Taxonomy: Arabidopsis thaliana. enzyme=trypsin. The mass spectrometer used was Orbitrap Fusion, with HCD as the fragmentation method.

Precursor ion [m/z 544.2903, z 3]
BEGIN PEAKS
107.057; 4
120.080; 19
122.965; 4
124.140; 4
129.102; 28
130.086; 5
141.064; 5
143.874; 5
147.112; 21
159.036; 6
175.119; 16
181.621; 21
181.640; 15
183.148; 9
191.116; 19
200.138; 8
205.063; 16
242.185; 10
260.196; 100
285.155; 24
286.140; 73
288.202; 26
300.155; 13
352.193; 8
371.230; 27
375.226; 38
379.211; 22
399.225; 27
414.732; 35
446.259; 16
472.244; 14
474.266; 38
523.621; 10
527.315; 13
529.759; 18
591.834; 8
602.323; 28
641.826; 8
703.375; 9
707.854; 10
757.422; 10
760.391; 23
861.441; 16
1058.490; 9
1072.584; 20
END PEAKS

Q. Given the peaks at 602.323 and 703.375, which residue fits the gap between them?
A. The match is threonine (T): gap 101.052, residue mass 101.048.

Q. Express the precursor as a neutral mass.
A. Multiplying (m/z − 1.00728) by 3 gives a neutral mass of 1629.849 Da.

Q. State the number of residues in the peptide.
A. 15 residues.

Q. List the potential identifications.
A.
  M[Oxidation]GNLKPLTGTQGEIR (very high, 99%)

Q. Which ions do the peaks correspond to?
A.
ion	m/z
y4	474.266
y5	602.323
y2	288.202
int(GNL)	285.155
y7	760.391
b2	205.063
y8	861.441
y1	175.119
int(GEI)	300.155
y6	703.375
y11-17^2	591.834
y6^2	352.193
b2-64	141.064

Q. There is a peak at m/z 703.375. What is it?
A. For m/z 703.375, the assignment is y6: the last 6 residues (TQGEIR), charge 1+.

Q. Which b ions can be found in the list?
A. b2.

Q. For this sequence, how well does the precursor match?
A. Compared with the calculated m/z (544.2909), the error amounts to -1.1 ppm.